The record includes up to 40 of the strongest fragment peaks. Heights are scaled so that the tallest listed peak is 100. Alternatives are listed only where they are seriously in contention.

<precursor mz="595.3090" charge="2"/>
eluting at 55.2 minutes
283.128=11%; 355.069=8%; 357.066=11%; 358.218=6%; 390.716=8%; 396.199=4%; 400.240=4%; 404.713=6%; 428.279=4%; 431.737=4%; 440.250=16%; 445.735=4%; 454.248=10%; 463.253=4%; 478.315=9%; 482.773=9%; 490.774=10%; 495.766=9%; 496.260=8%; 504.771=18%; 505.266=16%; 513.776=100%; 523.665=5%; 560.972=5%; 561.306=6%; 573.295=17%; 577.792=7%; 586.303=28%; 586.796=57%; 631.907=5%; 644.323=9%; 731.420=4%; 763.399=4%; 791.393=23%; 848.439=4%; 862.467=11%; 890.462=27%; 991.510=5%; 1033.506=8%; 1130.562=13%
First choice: RSRGFGFVTY, near certain
Calculated monoisotopic mass: 1188.6040 Da
Mass error: -0.5 ppm
Bond coverage: 5 of 9
Precursor neutral mass: 1188.603 Da
Order not fixed by the main ion series: S2-R3, G4-F7
Peaks accounted for: prec-17^2 at 586.796, prec-18^2 at 586.303, b8-17 at 890.462, b7-17 at 791.393, b9^2 at 504.771, y2 at 283.128, b8^2 at 454.248, b9-18^2 at 495.766, b6-17 at 644.323, b9-17^2 at 496.260, y9 at 1033.506, b7^2 at 404.713, b9-17 at 991.510, b8-17^2 at 445.735, b7-17^2 at 396.199, b3 at 400.240

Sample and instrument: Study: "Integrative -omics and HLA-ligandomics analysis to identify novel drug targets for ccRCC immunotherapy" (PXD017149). The sample originates from Homo sapiens. The spectra come from peptides that were not subjected to protease digestion. The instrument in this experiment was LTQ Orbitrap; ions were fragmented by CID.